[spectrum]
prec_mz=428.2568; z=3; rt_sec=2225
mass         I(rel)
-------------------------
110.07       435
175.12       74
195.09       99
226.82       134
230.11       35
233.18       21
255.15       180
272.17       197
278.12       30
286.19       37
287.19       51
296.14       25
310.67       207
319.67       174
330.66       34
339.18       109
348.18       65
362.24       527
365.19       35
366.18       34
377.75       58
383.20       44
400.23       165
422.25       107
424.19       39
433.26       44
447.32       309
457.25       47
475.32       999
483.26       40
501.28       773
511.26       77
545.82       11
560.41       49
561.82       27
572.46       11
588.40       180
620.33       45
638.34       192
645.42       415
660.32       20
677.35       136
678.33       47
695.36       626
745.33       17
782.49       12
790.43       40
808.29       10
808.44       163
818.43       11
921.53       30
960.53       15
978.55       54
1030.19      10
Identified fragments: imm. H (110.07), y1 (175.12), int(GH) (195.09), int(TQ) (230.11), y2-NH3 (255.15), y2 (272.17), int(GHT-H2O) (278.12), int(GHT) (296.14), y5-H2O(2+) (310.67), y5(2+) (319.67), y6-H2O(2+) (339.18), y6(2+) (348.18), b1 (362.24), y3-NH3 (383.20), y3 (400.23), p-H2O(3+) (422.25), int(GHTQ) (424.19), b6-H2O(2+) (433.26), a2 (447.32), b2 (475.32), y4-H2O (483.26), y4 (501.28), b8-H2O(2+) (545.82), a3 (560.41), b3 (588.40), y5-H2O (620.33), y5 (638.34), b4 (645.42), y6-H2O (677.35), y6-NH3 (678.33), y6 (695.36), b5 (782.49), y7-H2O (790.43), y7 (808.44), y8 (921.53)
Putative peptide: (+304.21)-GLIGHTQPR, 0.99
Theoretical neutral mass: 1281.7478 Da
Mass error: +0.6 ppm
Backbone bonds with an ion: 8 of 8
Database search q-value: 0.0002
Observed mass: 1281.749 Da

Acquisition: For digestion, trypsin was used. The instrument used was Orbitrap Fusion Lumos.